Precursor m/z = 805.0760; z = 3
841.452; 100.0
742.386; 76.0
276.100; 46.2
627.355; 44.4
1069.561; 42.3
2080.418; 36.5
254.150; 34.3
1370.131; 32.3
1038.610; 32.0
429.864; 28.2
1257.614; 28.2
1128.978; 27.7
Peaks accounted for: 627.355 [y5], 742.386 [y6 +D], 841.452 [y7 +V], 1069.561 [y19 2+], 276.100 [b2 +M(+15.99)Q], 1257.614 [b11]
Best candidate: M(+15.99)QAVERPVQTTDSLVDTTIHR (highly likely)
Molecular formula: C100H169N31O36S; Mass error: -0.2 ppm; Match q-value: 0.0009; Measured neutral mass: 2412.206 Da; Order taken from the database: M1-Q2, A3-T11, D12-L14, T17-R21

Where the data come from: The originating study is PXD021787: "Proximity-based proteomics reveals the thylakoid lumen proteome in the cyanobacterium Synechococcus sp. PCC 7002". The study covers Synechococcus sp. and Picosynechococcus sp. PCC 7002. Conditions of this sample: strain: PCC 7002; material: cells; medium: A+ medium, 37 °C, continuous light; treatment: biotin-phenol 2.5 mM 30 min then H2O2 10 mM 1 min (APEX2 labelling); extract: streptavidin enrichment of biotinylated proteins, on-bead trypsin digest. Peptides were produced with trypsin as the protease. Mass spectrometer used: Q Exactive HF-X. Charge deconvolution was applied to those fragments whose charge was readable.